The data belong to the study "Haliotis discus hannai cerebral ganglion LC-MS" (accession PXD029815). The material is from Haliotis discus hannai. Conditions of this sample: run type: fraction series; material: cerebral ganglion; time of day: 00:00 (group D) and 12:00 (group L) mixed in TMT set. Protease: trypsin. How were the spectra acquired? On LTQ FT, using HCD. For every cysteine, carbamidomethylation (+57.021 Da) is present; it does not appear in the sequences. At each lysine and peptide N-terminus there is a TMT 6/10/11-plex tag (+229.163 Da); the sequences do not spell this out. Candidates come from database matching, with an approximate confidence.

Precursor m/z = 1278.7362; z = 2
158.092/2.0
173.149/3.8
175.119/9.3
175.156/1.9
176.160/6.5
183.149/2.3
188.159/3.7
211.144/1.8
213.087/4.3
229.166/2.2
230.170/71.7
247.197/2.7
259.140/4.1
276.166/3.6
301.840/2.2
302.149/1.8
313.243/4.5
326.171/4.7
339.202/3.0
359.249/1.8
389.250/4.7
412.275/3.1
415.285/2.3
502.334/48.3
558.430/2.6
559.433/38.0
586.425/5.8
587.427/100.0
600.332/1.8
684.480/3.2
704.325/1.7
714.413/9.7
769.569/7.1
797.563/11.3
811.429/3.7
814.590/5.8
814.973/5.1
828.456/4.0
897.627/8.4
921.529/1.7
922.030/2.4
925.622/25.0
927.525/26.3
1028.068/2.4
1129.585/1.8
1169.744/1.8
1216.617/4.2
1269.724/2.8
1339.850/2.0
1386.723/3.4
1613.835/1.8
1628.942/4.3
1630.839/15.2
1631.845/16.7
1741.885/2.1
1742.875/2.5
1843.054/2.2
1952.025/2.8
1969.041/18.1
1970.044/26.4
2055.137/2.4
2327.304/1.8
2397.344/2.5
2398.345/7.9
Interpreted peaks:
- y1-17, 158.092
- y1, 175.119
- int(PL-28), 183.149
- int(PL), 211.144
- int(PD), 213.087
- tag ion, 230.170
- y2-17, 259.140
- y2, 276.166
- int(PFG), 302.149
- int(PDI), 326.171
- int(PLQ), 339.202
- y3, 389.250
- y4, 502.334
- a1, 559.433
- b1, 587.427
- y5-17, 600.332
- b2, 684.480
- y6, 714.413
- a3, 769.569
- b3, 797.563
- y7-17, 811.429
- b11^2, 814.973
- y7, 828.456
- a4, 897.627
- b13^2, 921.529
- b13^2+i, 922.030
- b4, 925.622
- y8, 927.525
- y10, 1129.585
- b6, 1169.744
- y11, 1216.617
- p-17^2, 1269.724
- b8, 1339.850
- y13, 1386.723
- b11, 1628.942
- y15, 1630.839
- y15+i, 1631.845
- y16-17, 1741.885
- y16-17+i, 1742.875
- y18-17, 1952.025
- y18, 1969.041
- y18+i, 1970.044
Candidates, best first:
1. KPLQPFGLSSDVNPDIITR as its M+1 isotope | 0.99
Mods: only the fixed ones | Monoisotopic mass: 2554.4525 Da | Share of listed intensity explained: 88% | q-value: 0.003 | From protein: Hemocyanin type 1 (A0A7R6RYX0) | Precursor neutral mass: 2555.458 Da (M+1 peak) | Residues the ladder does not order: P5-F6, G7-L8, S10-D11, P14-D15